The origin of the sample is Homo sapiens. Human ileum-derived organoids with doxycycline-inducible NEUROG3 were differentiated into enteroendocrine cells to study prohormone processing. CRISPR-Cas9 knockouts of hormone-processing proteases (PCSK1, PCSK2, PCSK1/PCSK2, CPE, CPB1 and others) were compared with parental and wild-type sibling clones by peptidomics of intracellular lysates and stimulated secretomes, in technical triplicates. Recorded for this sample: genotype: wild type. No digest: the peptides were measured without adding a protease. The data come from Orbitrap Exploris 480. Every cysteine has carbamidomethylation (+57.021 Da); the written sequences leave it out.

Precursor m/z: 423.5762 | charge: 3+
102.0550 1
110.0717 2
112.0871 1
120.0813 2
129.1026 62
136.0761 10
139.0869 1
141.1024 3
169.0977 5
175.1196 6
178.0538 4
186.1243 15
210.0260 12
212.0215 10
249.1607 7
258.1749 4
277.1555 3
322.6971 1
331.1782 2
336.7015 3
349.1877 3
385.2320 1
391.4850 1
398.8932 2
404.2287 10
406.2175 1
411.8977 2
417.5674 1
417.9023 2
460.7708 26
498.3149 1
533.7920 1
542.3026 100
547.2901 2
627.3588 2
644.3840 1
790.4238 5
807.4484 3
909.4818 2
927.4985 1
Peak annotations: 175.1196 (y1+), 258.1749 (y4++), 644.3840 (y5+), 322.6971 (y5++), 807.4484 (y6+), 404.2287 (y6++), 460.7708 (y7++), 542.3026 (y8++), 186.1243 (b2+), 349.1877 (b3+), 385.2320 (y3-NH3+), 498.3149 (y4-NH3+), 627.3588 (y5-NH3+), 790.4238 (y6-NH3+), 533.7920 (y8-NH3++), 169.0977 (b2-NH3+), 331.1782 (b3-H2O+), 417.9023 (precursor-NH3+++), 249.1607 (YL-CO internal), 277.1555 (YL internal), 102.0550 (imm. E), 112.0871 (imm. R-NH3), 136.0761 (imm. Y)
Plausible peptides:
1. GKYLYEIARR, near certain
Monoisotopic mass: 1267.7037 Da; Precursor mass error: +2.4 ppm; Explained intensity: 65%; Backbone bonds with an ion: 6 of 9; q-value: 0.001; Protein match: Albumin (ALB, P02769); Position in protein: 159-168; Protein's organism: Bos taurus; Neutral mass: 1267.707 Da